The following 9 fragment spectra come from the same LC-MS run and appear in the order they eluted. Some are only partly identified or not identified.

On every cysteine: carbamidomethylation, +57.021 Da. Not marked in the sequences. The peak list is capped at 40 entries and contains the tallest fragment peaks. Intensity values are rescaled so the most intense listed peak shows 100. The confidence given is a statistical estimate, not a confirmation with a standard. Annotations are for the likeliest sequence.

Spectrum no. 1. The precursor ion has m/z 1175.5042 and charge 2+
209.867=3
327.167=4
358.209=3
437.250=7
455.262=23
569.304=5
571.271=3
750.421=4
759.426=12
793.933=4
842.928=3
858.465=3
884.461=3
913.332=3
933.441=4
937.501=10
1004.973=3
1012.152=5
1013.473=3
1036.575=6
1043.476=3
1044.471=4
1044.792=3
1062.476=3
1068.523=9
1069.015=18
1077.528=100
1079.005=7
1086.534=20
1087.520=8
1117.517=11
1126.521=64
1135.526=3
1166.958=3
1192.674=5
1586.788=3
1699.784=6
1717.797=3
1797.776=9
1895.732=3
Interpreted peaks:
y3: 358.209
y4: 455.262
y5: 569.304
y9: 1036.575
y10: 1192.674
y13^2: 759.426
y14^2: 842.928
b15: 1895.732
y4-H2O: 437.250
y13-H2O^2: 750.421
y14-H3PO4^2: 793.933
y15-H3PO4^2: 858.465
b15-H3PO4: 1797.776
precursor-H3PO4^2: 1126.521
Candidates:
1. [Gln->pyro-Glu]-QEES[Phospho]ES[Phospho]PVERPLKENPPNK, 90%
From protein: SRSF protein kinase 1 (SRPK1, Q96SB4)
Protein's organism: Homo sapiens
Measured neutral mass: 2348.994 Da
Stretches of unproven order: Q1-E5, P7-E9, P11-E14, P17-K19

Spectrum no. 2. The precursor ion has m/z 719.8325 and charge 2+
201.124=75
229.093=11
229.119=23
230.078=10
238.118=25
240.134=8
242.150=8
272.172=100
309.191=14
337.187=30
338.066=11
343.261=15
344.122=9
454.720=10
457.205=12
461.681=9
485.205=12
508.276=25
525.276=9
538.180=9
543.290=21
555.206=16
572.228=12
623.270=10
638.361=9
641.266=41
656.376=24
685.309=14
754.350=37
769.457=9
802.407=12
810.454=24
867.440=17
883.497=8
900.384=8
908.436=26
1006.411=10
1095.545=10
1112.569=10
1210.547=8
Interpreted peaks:
y2: 272.172
y5: 641.266
y6: 754.350
y7: 867.440
y10: 1210.547
b2: 229.119
b5: 572.228
b6: 685.309
y5-H3PO4: 543.290
y6-H3PO4: 656.376
y7-H3PO4: 769.457
y8-H3PO4: 883.497
y10-H3PO4: 1112.569
b5-NH3: 555.206
a2: 201.124
int(NN): 229.093
int(DN): 230.078
int(DNN): 344.122
int(IDNN): 457.205
Candidates:
1. DIDNNLITST[Phospho]PR, 85%
2. DIDNNLITS[Phospho]TPR, 10%
Too few site-determining ions to place the modification firmly.
From protein: CTD small phosphatase-like protein 2 (CTDSPL2, Q05D32)
Protein's organism: Homo sapiens
Measured neutral mass: 1437.650 Da
Stretches of unproven order: D1-I2, D3-N5, T8-T10, P11-R12

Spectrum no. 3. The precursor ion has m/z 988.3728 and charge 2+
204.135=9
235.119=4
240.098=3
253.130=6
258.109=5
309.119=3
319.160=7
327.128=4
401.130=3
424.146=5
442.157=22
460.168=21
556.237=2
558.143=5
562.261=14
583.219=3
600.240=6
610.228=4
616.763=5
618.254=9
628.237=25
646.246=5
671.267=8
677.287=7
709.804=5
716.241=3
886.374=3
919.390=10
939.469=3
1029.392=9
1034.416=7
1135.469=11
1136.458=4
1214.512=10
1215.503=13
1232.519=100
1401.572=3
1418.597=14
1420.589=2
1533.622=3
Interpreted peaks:
y2: 204.135
y3: 319.160
y5: 562.261
y6: 677.287
y8: 919.390
y9: 1034.416
y10: 1135.469
y11: 1232.519
y11^2: 616.763
y12: 1418.597
y12^2: 709.804
y13: 1533.622
b5: 558.143
y11-H2O: 1214.512
y12-NH3: 1401.572
b3-H3PO4: 258.109
b5-H3PO4: 460.168
b6-H3PO4: 646.246
int(PTDNQ): 556.237
int(PTDNQD): 671.267
Candidates:
1. SS[Phospho]TSDWPTDNQDGWDGK, 40%
2. S[Phospho]STSDWPTDNQDGWDGK, 25%
3. SST[Phospho]SDWPTDNQDGWDGK, 20%
4. SSTS[Phospho]DWPTDNQDGWDGK, 10%
Too few site-determining ions to place the modification firmly.
From protein: Histone acetyltransferase KAT6A (KAT6A, Q92794)
Protein's organism: Homo sapiens
Measured neutral mass: 1974.731 Da

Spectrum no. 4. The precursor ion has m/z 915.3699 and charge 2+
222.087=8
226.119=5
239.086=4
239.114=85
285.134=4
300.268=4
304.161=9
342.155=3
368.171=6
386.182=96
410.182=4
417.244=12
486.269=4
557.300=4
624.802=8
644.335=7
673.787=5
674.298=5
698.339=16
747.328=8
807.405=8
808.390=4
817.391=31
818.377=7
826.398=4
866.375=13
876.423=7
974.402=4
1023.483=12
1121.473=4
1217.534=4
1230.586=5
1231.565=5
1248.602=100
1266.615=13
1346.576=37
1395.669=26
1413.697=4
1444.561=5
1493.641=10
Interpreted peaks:
y2: 304.161
y3: 417.244
y11: 1444.561
b2: 239.114
b3: 386.182
y4-H3PO4: 486.269
y5-H3PO4: 557.300
y6-H3PO4: 644.335
y7-H3PO4: 807.405
y8-H3PO4: 974.402
y9-H3PO4: 1121.473
y11-H3PO4: 1346.576
y11-H3PO4^2: 673.787
y12-H3PO4: 1493.641
y12-H3PO4^2: 747.328
b3-H2O: 368.171
precursor-H3PO4^2: 866.375
int(PQ): 226.119
int(HF): 285.134
Candidates:
1. THFPQFS[Phospho]YSAS[Phospho]IRE, 95%
From protein: RAC-beta serine/threonine-protein kinase (AKT2, P31751)
Protein's organism: Homo sapiens
Measured neutral mass: 1828.725 Da
Stretches of unproven order: T1-H2, P4-S11, R13-E14

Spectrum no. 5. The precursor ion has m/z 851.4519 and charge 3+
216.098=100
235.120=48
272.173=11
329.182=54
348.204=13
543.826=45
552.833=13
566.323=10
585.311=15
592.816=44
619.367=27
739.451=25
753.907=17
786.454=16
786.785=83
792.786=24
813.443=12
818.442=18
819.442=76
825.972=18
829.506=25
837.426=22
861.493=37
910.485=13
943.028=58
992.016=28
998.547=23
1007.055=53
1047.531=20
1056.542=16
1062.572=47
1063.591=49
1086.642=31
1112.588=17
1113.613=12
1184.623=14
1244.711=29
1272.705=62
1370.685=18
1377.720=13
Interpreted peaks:
y2: 272.173
y5: 619.367
y7: 829.506
y16^2: 910.485
y17^2: 992.016
y19^2: 1112.588
b2: 216.098
b3: 329.182
y15-H3PO4^2: 825.972
y16-H3PO4^2: 861.493
y17-H3PO4^2: 943.028
y18-H3PO4^2: 1007.055
y18-NH3^2: 1047.531
y19-H3PO4^2: 1063.591
b15-H3PO4^2: 813.443
int(PH): 235.120
int(IPH): 348.204
Candidates:
1. TNILQYASTRPPTLS[Phospho]PIPHIPR, 75%
2. TNILQYASTRPPT[Phospho]LSPIPHIPR, 5%
Too few site-determining ions to place the modification firmly.
From protein: Retinoblastoma-associated protein (RB1, P06400)
Protein's organism: Homo sapiens
Measured neutral mass: 2551.334 Da

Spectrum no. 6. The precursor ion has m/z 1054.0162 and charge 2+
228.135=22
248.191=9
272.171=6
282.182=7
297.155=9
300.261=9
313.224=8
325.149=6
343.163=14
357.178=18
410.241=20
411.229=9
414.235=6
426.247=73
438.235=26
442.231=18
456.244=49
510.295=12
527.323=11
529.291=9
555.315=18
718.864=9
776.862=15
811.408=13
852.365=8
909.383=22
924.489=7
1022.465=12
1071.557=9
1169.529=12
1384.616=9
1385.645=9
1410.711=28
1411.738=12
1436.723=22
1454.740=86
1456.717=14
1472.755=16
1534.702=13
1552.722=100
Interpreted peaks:
y2: 272.171
y4: 426.247
y8: 852.365
y9: 909.383
y10: 1022.465
y11: 1169.529
y13: 1384.616
y15: 1552.722
y15^2: 776.862
b3: 228.135
b5: 456.244
b6: 555.315
y9-H3PO4: 811.408
y10-H3PO4: 924.489
y11-H3PO4: 1071.557
y15-H3PO4: 1454.740
y15-H2O: 1534.702
b5-H2O: 438.235
a6: 527.323
int(GALD): 357.178
Candidates:
1. VGALDVPASQFLGSATS[Phospho]PGPR, 90%
2. VGALDVPASQFLGS[Phospho]ATSPGPR, 5%
Too few site-determining ions to place the modification firmly.
From protein: Tuberin (TSC2, P49815)
Protein's organism: Homo sapiens
Measured neutral mass: 2106.018 Da
Stretches of unproven order: V1-A3, L4-D5, P7-A8, S9-Q10, S14-S17, P18-G19, P20-R21

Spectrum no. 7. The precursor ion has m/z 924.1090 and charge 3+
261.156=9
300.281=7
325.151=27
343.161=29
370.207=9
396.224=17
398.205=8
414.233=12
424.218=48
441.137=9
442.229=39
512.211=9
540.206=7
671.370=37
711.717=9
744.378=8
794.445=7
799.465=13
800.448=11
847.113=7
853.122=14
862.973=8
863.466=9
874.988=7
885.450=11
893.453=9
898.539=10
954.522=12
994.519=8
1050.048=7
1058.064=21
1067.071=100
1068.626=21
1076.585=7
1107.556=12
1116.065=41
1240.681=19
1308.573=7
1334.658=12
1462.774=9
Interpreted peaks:
y2: 261.156
y6: 671.370
y7: 799.465
y8: 898.539
y10: 1068.626
y12: 1240.681
y15^2: 794.445
y16^2: 862.973
y20^2: 1116.065
b4: 441.137
b5: 540.206
y20-H3PO4^2: 1067.071
y20-NH3^2: 1107.556
b4-H3PO4: 343.161
b5-H3PO4: 442.229
a5: 512.211
Candidates:
1. TGT[Phospho]TVPES[Phospho]IHSFIGDGLVKPEALNK, 35%
2. T[Phospho]GTTVPES[Phospho]IHSFIGDGLVKPEALNK, 35%
3. TGTT[Phospho]VPES[Phospho]IHSFIGDGLVKPEALNK, 15%
Too few site-determining ions to place the modification firmly.
From protein: Serine/threonine-protein kinase mTOR (MTOR, P42345)
Protein's organism: Homo sapiens
Measured neutral mass: 2769.305 Da

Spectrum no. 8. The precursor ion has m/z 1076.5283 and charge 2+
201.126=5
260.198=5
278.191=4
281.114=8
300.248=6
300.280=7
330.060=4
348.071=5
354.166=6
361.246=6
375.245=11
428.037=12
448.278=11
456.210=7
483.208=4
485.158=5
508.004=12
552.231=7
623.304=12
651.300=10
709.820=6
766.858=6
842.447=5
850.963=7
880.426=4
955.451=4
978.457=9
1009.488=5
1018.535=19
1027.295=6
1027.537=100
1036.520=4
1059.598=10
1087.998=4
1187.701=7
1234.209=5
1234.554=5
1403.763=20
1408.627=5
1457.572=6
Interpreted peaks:
y2: 260.198
y3: 361.246
y4: 448.278
y9: 1059.598
y10: 1187.701
y12: 1403.763
b3: 354.166
b4: 483.208
y15-H3PO4^2: 850.963
y16-H2O^2: 955.451
b5-H3PO4: 552.231
b6-H3PO4: 651.300
precursor-H3PO4^2: 1027.537
Candidates:
1. [Gln->pyro-Glu]-QLEES[Phospho]VSEKEQQLLSTLK, 98%
From protein: Chromosome-associated kinesin KIF4A (KIF4A, O95239)
Protein's organism: Homo sapiens
Measured neutral mass: 2151.042 Da
Stretches of unproven order: Q1-E3, S5-V6, S7-E8, E10-L14, L17-K18

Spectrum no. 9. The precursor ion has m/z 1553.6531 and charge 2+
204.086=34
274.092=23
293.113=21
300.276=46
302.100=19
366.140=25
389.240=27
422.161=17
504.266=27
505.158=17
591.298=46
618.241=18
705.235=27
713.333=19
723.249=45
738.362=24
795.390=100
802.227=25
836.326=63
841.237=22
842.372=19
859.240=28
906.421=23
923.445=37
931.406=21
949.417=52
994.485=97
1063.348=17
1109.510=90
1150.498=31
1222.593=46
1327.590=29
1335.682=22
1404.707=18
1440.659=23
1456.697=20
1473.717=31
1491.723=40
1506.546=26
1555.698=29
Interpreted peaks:
y3: 389.240
y4: 504.266
y5: 591.298
y6: 738.362
y7: 795.390
y8: 923.445
y9: 994.485
y10: 1109.510
y11: 1222.593
y12: 1335.682
b3: 302.100
b6: 723.249
b7: 836.326
b8: 949.417
b10: 1150.498
y8-NH3: 906.421
y13-H3PO4: 1404.707
y14-H3PO4: 1491.723
b6-H2O: 705.235
b8-H2O: 931.406
int(EY): 293.113
Candidates:
1. DGEYEELLNSS[Phospho]SISS[Phospho]LLDAQGFSDLEK, 30%
2. DGEYEELLNSSS[Phospho]ISS[Phospho]LLDAQGFSDLEK, 25%
3. DGEYEELLNS[Phospho]SSISS[Phospho]LLDAQGFSDLEK, 20%
4. DGEYEELLNSS[Phospho]SIS[Phospho]SLLDAQGFSDLEK, 5%
Too few site-determining ions to place the modification firmly.
From protein: Liprin-beta-1 (PPFIBP1, Q86W92)
Protein's organism: Homo sapiens
Measured neutral mass: 3105.292 Da

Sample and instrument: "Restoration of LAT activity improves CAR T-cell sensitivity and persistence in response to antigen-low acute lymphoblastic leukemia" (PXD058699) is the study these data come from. This one is from Homo sapiens. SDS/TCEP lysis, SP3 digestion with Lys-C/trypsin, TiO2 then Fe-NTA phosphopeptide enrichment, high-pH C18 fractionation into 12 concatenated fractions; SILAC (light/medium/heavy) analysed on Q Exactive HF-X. Recorded for this sample: strain: Jurkat (CD22BBz CAR clone) co-incubated with NALM6; material: cells; time: 15 min co-incubation; extract: phosphopeptides (TiO2 and Fe-NTA enrichment); fraction: high pH fraction 5. The protein sample was treated with trypsin for digestion. Setup: Q Exactive HF-X, HCD.